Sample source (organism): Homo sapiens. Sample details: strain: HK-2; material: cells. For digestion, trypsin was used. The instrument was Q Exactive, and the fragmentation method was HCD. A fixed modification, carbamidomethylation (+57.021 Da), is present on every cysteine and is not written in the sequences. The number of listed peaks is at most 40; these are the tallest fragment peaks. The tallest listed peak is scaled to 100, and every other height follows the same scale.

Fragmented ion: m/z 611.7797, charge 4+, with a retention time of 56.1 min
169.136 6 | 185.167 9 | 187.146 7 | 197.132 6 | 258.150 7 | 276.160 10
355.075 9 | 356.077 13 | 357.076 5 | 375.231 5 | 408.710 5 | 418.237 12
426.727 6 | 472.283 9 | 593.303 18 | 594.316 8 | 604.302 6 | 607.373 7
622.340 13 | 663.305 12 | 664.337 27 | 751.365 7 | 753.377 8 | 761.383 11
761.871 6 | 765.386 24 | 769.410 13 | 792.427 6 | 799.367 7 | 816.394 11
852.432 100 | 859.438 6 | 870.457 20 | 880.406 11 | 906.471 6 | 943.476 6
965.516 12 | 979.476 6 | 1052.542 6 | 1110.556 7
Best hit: ITEHTSNDPYCFVEFYEHR
Certainty: possible
Precursor neutral mass: 2443.090 Da
Peak identities: 187.15 (a2), 197.13 (b2-H2O), 751.37 (y5), 880.41 (y6), 979.48 (y7)